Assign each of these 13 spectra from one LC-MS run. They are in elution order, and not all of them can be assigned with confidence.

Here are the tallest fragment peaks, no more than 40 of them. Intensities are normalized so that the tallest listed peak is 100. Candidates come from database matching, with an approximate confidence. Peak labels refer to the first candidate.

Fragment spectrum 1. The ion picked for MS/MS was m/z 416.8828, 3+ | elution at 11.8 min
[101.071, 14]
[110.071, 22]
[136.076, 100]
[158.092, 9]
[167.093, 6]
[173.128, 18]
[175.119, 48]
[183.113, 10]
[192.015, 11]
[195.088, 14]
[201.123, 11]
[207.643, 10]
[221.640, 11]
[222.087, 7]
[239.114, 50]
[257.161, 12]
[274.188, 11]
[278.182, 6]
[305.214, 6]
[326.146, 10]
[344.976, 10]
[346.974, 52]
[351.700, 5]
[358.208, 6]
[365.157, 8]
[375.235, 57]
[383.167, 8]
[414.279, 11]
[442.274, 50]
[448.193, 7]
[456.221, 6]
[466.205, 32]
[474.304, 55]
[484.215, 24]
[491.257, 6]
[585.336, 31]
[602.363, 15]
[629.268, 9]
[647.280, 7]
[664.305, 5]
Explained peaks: imm(Q) at 101.071, imm(H) at 110.071, imm(Y) at 136.076, y1-17 at 158.092, int VT-28 at 173.128, y1 at 175.119, int VT-18 at 183.113, int VT at 201.123, b2 at 239.114, y2-17 at 257.161, y2 at 274.188, b3 at 326.146, y3-17 at 358.208, b4-18 at 365.157, y3 at 375.235, b4 at 383.167, a5 at 456.221, b5-18 at 466.205, y4 at 474.304, b5 at 484.215, y5-17 at 585.336, y5 at 602.363, b6-18 at 629.268, b6 at 647.280
Putative peptide: THSGTYQVTVR
Estimated probability: 0.99
Lower-ranked matches: none in contention
Bonds covered: 9 of 10
Source protein: Myosin-binding protein C, cardiac-type (Mybpc3, O70468)
Location: 1034-1044
Taxon: Mus musculus
Precursor neutral mass: 1247.627 Da

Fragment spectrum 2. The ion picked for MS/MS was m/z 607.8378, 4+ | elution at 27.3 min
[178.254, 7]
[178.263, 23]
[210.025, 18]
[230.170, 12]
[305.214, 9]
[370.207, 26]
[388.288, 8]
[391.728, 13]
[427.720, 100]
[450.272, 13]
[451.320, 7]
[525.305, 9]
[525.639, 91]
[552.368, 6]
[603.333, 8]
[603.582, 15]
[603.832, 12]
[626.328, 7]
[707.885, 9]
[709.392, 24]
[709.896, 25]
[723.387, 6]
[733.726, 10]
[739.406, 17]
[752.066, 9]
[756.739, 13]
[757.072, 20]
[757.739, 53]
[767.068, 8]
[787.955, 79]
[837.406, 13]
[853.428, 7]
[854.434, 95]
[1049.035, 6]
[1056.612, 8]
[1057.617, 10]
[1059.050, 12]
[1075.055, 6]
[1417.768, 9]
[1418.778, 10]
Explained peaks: tag ion at 305.214, b3^2 at 370.207, b4^2 at 427.720, y6^3 at 450.272, y1 at 451.320, y8^3 at 525.639, y2 at 552.368, p-18^4 at 603.333, p-17^4 at 603.582, p-17^4 13C at 603.832, b10^3 at 626.328, b3 at 739.406, y8^2 at 787.955, b4-17 at 837.406, b4 at 854.434
Putative peptide: [+304.2071]-RYDDPEVQK[+304.2071]DTK[+304.2071] with a sodium ion in place of a proton (+21.982 Da); the site is not settled
Estimated probability: 0.40
Lower-ranked matches: none in contention
Precursor neutral mass: 2427.322 Da

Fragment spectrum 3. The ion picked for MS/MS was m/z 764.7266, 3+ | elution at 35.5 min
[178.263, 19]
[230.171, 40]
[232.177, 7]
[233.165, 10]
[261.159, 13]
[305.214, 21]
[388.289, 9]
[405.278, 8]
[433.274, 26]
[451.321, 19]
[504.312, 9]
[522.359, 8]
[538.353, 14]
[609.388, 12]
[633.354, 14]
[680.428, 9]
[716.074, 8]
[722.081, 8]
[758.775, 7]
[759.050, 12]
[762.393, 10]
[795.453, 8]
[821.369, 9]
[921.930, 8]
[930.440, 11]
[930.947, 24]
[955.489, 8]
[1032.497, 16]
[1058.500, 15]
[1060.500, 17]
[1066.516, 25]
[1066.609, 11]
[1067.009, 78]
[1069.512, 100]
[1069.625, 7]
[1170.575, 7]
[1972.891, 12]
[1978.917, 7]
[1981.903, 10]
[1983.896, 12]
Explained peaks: tag ion at 305.214, a1 at 405.278, b1 at 433.274, y1 at 451.321, b2 at 504.312, y2 at 538.353, b3 at 633.354, p-17^3 at 759.050, b4 at 762.393, y14-17^2 at 921.930
Putative peptide: [+304.2071]-QAEEAEEQANTNLSK[+304.2071] + a sodium ion in place of a proton (+21.982 Da) (site open)
Estimated probability: 0.40
Lower-ranked matches: none in contention
Precursor neutral mass: 2291.158 Da

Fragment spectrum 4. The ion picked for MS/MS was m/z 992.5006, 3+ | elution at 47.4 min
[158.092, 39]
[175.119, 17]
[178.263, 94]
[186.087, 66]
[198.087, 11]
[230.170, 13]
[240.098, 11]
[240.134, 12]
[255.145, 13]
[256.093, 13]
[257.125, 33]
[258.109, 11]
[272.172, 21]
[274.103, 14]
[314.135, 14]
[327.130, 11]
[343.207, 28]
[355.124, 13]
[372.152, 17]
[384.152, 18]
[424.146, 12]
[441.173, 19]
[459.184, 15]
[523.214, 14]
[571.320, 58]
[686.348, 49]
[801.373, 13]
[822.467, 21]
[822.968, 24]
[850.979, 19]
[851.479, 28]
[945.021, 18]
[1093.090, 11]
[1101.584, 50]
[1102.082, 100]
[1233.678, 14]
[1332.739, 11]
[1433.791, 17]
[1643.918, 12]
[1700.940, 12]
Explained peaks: a2 at 158.092, y1 at 175.119, b2 at 186.087, b3-17 at 240.098, y2-17 at 255.145, int ADS-18 at 256.093, b3 at 257.125, int AAD at 258.109, y2 at 272.172, int ADS at 274.103, int SEP at 314.135, y3 at 343.207, b4-17 at 355.124, b4 at 372.152, b5-18 at 441.173, b5 at 459.184, y5 at 571.320, y6 at 686.348, y7 at 801.373, y12^2 at 822.467, y12^2 13C at 822.968, y13^2 at 850.979, y13^2 13C at 851.479, y15^2 at 945.021, y18^2 at 1101.584, y18^2 13C at 1102.082, y8 at 1233.678, y9 at 1332.739, y10 at 1433.791, y12 at 1643.918, y13 at 1700.940
Putative peptide: NAADSVSEPSESTGPITVK[+304.2071]DDVEAPR
Estimated probability: 0.99
Lower-ranked matches: none in contention
Bonds covered: 17 of 25
Source protein: Titin (Ttn, A2ASS6)
Location: 27552-27577
Taxon: Mus musculus
Precursor neutral mass: 2974.480 Da

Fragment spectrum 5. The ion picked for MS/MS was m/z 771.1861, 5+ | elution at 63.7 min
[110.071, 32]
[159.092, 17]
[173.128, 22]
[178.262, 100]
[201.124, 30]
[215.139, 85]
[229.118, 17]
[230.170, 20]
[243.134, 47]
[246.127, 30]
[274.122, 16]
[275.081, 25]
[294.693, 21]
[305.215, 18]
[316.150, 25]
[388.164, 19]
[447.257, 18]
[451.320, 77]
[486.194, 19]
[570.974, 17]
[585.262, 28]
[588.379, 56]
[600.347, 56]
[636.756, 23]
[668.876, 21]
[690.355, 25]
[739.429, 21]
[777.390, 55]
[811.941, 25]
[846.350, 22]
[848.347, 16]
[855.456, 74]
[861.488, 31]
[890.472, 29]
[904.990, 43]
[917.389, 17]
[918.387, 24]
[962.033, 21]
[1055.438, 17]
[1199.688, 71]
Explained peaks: imm(H) at 110.071, imm(W) at 159.092, int SL-28 at 173.128, int SL at 201.124, a2 at 215.139, int LD at 229.118, b2 at 243.134, int C[+57.0215]L-28 at 246.127, int C[+57.0215]L at 274.122, int NC[+57.0215] at 275.081, y2^2 at 294.693, tag ion at 305.215, int VSE at 316.150, int LNC[+57.0215] at 388.164, y1 at 451.320, y2 at 588.379, y7^2 at 600.347, y8^2 at 668.876, y11^2 at 811.941, y12^2 at 855.456, y4 at 861.488, y13^2 at 904.990, y7 at 1199.688
Putative peptide: IESSSSHVSEGQSLDLNC[+57.0215]LVSGQTHPQISWHK[+304.2071]
Estimated probability: 0.90
Lower-ranked matches: none in contention
Bonds covered: 9 of 31
Source protein: Basement membrane-specific heparan sulfate proteoglycan core protein (Hspg2, E9PZ16)
Location: 2439-2470
Taxon: Mus musculus
Precursor neutral mass: 3850.894 Da

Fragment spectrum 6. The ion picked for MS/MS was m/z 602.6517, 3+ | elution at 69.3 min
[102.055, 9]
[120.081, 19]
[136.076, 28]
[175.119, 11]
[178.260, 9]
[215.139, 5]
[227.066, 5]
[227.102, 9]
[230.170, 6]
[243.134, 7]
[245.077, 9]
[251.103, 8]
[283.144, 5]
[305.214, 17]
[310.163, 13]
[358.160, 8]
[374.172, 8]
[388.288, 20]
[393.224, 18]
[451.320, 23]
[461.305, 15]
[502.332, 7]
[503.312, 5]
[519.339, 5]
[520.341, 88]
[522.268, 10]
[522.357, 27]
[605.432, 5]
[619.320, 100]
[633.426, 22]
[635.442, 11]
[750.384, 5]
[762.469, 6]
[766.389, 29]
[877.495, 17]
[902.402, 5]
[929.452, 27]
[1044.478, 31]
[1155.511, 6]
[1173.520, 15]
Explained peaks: imm(E) at 102.055, imm(F) at 120.081, imm(Y) at 136.076, y1 at 175.119, int IE-28 at 215.139, int ED-18 at 227.066, int PE at 227.102, int IE at 243.134, int ED at 245.077, tag ion at 305.214, y5^2 at 310.163, int IED at 358.160, int FPE at 374.172, y3 at 393.224, b2-18 at 502.332, b2-17 at 503.312, b2 at 520.341, y4 at 522.268, a3 at 605.432, y5 at 619.320, b3 at 633.426, b4 at 762.469, y6 at 766.389, b5 at 877.495, y7 at 929.452, y8 at 1044.478, y9-18 at 1155.511, y9 at 1173.520
Putative peptide: SK[+304.2071]IEDYFPEFAR
Estimated probability: 0.99
Lower-ranked matches: none in contention
Bonds covered: 9 of 11
Source protein: Guanine nucleotide-binding protein G(s) subunit alpha isoforms XLas (Gnas, Q6R0H7)
Location: 1045-1056
Taxon: Mus musculus
Precursor neutral mass: 1804.933 Da

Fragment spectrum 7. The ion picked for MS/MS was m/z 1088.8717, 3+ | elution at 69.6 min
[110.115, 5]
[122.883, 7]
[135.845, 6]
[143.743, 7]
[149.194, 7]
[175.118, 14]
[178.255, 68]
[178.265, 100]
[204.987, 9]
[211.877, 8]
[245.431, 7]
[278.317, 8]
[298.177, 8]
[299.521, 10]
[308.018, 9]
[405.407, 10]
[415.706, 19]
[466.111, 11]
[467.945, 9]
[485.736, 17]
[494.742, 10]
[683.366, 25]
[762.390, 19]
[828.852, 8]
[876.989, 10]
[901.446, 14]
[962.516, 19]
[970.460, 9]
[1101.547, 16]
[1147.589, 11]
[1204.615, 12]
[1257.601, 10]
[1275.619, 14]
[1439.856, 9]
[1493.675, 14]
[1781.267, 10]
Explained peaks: y1 at 175.118, int PSL at 298.177, b3 at 683.366, y6 at 762.390, b5 at 901.446, y8 at 962.516, b6-18 at 970.460, b7 at 1101.547, y10 at 1147.589, y11 at 1204.615, b9-18 at 1257.601, b9 at 1275.619, y13 at 1493.675
Putative peptide: [+304.2071]-SYQM[+15.9949]ASISSPSLVVEC[+57.0215]GGQTVQSC[+57.0215]VIR selected as M+1
Estimated probability: 0.90
Lower-ranked matches: none in contention
Bonds covered: 10 of 26
Source protein: Dysferlin (Dysf, Q9ESD7)
Location: 1356-1382
Taxon: Mus musculus
Precursor neutral mass: 3263.593 Da (M+1 peak)

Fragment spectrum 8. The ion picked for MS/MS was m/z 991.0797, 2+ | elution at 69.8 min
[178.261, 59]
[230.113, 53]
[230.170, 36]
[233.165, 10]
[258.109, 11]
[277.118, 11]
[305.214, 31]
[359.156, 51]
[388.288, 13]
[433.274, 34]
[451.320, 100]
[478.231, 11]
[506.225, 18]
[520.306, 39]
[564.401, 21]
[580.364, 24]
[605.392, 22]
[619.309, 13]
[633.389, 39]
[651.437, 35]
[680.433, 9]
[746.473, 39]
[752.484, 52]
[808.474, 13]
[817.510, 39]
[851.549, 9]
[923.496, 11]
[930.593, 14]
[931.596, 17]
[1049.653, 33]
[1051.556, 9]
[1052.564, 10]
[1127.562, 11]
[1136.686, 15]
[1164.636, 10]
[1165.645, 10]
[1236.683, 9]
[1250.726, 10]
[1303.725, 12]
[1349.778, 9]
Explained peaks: tag ion at 305.214, b1 at 433.274, y1 at 451.320, b2 at 520.306, y2 at 580.364, a3 at 605.392, b3 at 633.389, b4 at 746.473, y4 at 808.474, b5 at 817.510, y5 at 923.496, b6 at 930.593, y6 at 1051.556, y6 13C at 1052.564, y7 at 1164.636, y7 13C at 1165.645
Putative peptide: [+304.2071]-QSILAIQN[+0.9840]EVEK[+304.2071]
Estimated probability: 0.98
Lower-ranked matches: none in contention
Bonds covered: 10 of 11
Source protein: Alpha-actinin-2 (Actn2, Q9JI91)
Location: 573-584
Taxon: Mus musculus
Precursor neutral mass: 1980.145 Da

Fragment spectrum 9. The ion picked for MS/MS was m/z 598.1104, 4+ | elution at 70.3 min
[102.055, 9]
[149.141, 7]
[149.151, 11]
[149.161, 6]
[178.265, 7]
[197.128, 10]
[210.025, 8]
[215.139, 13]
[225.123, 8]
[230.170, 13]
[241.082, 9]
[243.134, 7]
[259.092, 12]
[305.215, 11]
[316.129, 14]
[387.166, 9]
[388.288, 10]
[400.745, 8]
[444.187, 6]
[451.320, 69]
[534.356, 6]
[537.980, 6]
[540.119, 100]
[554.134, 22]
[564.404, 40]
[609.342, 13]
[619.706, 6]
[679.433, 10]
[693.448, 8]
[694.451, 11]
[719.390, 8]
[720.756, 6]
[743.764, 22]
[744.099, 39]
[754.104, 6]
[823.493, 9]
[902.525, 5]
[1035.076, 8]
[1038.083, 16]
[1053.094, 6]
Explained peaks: imm(E) at 102.055, tag ion at 305.215, y1 at 451.320, y2 at 564.404, y11^3 at 619.706, y3 at 679.433, b4 at 719.390
Putative peptide: [+304.2071]-VEGEIK[+304.2071]VPEVDIK[+304.2071], carrying a sodium ion in place of a proton (+21.982 Da) at an undetermined site
Estimated probability: 0.40
Lower-ranked matches: none in contention
Precursor neutral mass: 2388.412 Da

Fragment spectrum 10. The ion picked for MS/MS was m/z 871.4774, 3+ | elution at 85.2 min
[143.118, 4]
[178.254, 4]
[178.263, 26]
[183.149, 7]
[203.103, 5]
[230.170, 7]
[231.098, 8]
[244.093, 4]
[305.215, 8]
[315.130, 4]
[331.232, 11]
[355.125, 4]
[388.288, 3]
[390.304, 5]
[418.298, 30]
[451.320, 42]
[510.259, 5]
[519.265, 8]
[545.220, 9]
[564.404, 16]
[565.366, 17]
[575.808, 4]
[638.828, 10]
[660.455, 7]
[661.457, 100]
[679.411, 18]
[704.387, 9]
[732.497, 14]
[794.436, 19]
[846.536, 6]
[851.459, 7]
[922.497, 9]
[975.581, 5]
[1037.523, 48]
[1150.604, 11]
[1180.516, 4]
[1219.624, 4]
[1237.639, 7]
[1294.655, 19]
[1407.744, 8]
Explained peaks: int TE-28 at 203.103, int TE at 231.098, int EN at 244.093, tag ion at 305.215, int ENA at 315.130, y3^2 at 331.232, a1 at 390.304, b1 at 418.298, y1 at 451.320, y2 at 564.404, b2 at 565.366, y3 at 661.457, b3 at 679.411, y4 at 732.497, b4 at 794.436, y5 at 846.536, b5 at 851.459, b6 at 922.497, y6 at 975.581, b7 at 1037.523, b8 at 1150.604, b9-18 at 1219.624, b9 at 1237.639, b10 at 1294.655, b11 at 1407.744
Putative peptide: [+304.2071]-IFNN[+0.9840]GADLSGITEENAPLK[+304.2071]
Estimated probability: 0.99
Lower-ranked matches: none in contention
Bonds covered: 17 of 18
Precursor neutral mass: 2611.410 Da

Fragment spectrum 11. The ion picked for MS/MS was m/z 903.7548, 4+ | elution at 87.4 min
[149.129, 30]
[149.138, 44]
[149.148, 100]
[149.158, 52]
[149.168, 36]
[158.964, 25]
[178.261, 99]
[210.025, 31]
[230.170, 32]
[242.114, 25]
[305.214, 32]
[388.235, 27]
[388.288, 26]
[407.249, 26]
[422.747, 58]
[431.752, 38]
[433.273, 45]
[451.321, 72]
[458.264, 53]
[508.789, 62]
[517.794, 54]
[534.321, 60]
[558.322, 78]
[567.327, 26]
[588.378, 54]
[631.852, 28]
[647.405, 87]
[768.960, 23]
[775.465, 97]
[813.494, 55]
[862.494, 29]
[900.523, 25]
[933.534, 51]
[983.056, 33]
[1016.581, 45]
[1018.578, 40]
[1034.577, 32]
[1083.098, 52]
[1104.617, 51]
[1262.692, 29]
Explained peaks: tag ion at 305.214, y4^2 at 407.249, b1 at 433.273, y1 at 451.321, b2 at 534.321, y2 at 588.378, b3 at 647.405, y8^2 at 768.960, b4 at 775.465, y4 at 813.494, b5 at 862.494, y5 at 900.523, b6 at 933.534, y12^2 at 983.056, b7-18 at 1016.581, y13^2 at 1018.578, b7 at 1034.577, y14^2 at 1083.098, y7 at 1104.617, b9 at 1262.692
Putative peptide: [+304.2071]-QTLQSATVEAIEADEAIK[+304.2071]GFSPQHK[+304.2071] selected as M+1
Estimated probability: 0.99
Lower-ranked matches: none in contention
Bonds covered: 17 of 24
Source protein: Protein phosphatase 3 catalytic subunit alpha (Ppp3ca, P63328)
Location: 442-466
Taxon: Mus musculus
Precursor neutral mass: 3610.990 Da (M+1 peak)

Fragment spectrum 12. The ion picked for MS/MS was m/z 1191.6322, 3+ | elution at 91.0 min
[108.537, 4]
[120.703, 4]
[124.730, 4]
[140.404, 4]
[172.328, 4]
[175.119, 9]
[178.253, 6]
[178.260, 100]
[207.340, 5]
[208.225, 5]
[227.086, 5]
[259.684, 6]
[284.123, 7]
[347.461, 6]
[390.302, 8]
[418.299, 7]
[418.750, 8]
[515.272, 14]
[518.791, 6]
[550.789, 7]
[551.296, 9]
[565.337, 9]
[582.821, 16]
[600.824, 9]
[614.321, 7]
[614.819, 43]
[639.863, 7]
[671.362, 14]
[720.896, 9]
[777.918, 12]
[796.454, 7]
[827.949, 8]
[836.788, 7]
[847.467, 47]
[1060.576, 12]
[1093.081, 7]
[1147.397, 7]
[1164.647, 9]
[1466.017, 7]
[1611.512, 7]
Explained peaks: y1 at 175.119, int PGE at 284.123, a1 at 390.302, b1 at 418.299, b6^2 at 515.272, b7^2 at 550.789, b7^2 13C at 551.296, b2 at 565.337, b8^2 at 614.819, b9^2 at 671.362, b10^2 at 720.896, b11^2 at 777.918, y7 at 847.467, y9 at 1060.576
Putative peptide: [+304.2071]-IM[+15.9949]PHTEAQIVNVETGELTNLNVPGELYIR selected as M+2
Estimated probability: 0.70
Lower-ranked matches: [+304.2071]-IM[+15.9949]PHTEAQIVNVETGELTN[+0.9840]LNVPGELYIR selected as M+1, 0.15
Source protein: Medium-chain acyl-CoA ligase ACSF2, mitochondrial (Acsf2, Q8VCW8)
Location: 436-464
Taxon: Mus musculus
Precursor neutral mass: 3571.875 Da (M+2 peak)

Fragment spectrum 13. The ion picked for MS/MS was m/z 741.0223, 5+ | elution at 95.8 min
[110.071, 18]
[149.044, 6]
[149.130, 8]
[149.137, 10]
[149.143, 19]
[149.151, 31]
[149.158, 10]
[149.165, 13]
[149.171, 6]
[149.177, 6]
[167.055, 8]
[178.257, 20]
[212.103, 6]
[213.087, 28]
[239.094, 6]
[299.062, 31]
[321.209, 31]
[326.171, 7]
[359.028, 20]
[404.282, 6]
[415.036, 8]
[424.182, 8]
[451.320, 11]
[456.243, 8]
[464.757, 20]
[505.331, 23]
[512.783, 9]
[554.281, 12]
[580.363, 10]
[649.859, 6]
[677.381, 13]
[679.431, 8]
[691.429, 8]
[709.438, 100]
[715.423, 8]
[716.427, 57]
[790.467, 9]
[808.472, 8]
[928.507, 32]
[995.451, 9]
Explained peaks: imm(H) at 110.071, y1 at 451.320, y5-17^2 at 464.757, y2 at 580.363, b4 at 677.381, y3 at 679.431, b5 at 790.467, y4 at 808.472, y5-17 at 928.507
Putative peptide: [+304.2071]-GDSLILEHQWELEK[+304.2071]LELLHEVEK[+304.2071] selected as M+1
Estimated probability: 0.85
Lower-ranked matches: [+304.2071]-GDSLILEHQ[+0.9840]WELEK[+304.2071]LELLHEVEK[+304.2071], 0.05
Bonds covered: 6 of 22
Source protein: Kinesin-like protein KIF1B (Kif1b, Q60575)
Location: 1485-1507
Taxon: Mus musculus
Precursor neutral mass: 3700.075 Da (M+1 peak)

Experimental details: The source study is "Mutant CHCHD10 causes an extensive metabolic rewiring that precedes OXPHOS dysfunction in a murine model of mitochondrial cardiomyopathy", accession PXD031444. The sample was taken from Mus musculus. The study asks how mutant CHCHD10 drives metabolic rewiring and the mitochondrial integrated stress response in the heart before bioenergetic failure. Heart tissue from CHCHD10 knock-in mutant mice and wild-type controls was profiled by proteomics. Sample conditions: material: heart. The sample was digested using trypsin. The spectra come from Orbitrap Fusion Lumos, and fragmentation was by HCD.